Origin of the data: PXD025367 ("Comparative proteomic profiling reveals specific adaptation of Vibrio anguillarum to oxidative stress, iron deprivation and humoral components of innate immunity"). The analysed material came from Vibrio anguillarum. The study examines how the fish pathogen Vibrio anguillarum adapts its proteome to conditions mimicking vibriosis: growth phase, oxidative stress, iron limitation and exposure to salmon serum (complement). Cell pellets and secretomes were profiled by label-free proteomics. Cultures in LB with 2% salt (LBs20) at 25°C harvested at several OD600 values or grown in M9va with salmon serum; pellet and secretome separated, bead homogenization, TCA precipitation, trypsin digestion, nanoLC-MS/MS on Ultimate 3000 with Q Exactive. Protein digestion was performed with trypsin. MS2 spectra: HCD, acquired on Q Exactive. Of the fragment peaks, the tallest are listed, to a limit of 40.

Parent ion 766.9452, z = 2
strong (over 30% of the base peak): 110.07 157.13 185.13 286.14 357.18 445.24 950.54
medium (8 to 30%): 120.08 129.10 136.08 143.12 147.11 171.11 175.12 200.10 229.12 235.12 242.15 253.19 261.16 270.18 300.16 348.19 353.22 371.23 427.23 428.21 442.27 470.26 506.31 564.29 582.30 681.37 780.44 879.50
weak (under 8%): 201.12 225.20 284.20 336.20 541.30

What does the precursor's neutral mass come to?
1531.876 Da, the result of (m/z minus 1.00728) times 2.

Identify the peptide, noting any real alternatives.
{"IALDGIAVVVHPSNK": "99%"}

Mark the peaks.
| m/z | ion |
|---|---|
| 147.11 | y_1 |
| 261.16 | y_2 |
| 348.19 | y_3 |
| 445.24 | y_4 |
| 582.30 | y_5 |
| 681.37 | y_6 |
| 780.44 | y_7 |
| 879.50 | y_8 |
| 950.54 | y_9 |
| 185.13 | b_2 |
| 470.26 | b_5 |
| 129.10 | y_1-18 |
| 427.23 | y_4-18 |
| 428.21 | y_4-17 |
| 564.29 | y_5-18 |
| 157.13 | a_2 |
| 442.27 | a_5 |
| 143.12 | internal-GI-28 |
| 171.11 | internal-GI |
| 201.12 | internal-LD-28 |
| 229.12 | internal-LD |
| 235.12 | internal-HP |
| 242.15 | internal-GIA |
| 270.18 | internal-AVV |
| 284.20 | internal-IAV |
| 286.14 | internal-LDG |
| 300.16 | internal-ALD |
| 336.20 | internal-VVH |
| 357.18 | internal-ALDG |
| 110.07 | H immonium |

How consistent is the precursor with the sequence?
The expected m/z is 766.9434, making the error +2.4 ppm.

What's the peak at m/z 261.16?
The annotation at m/z 261.16 is y_2, which stands for the last 2 residues (NK), charge 1+.

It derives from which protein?
Phosphate-binding protein (DYL72_16090, A0A191W982), residues 96 to 110.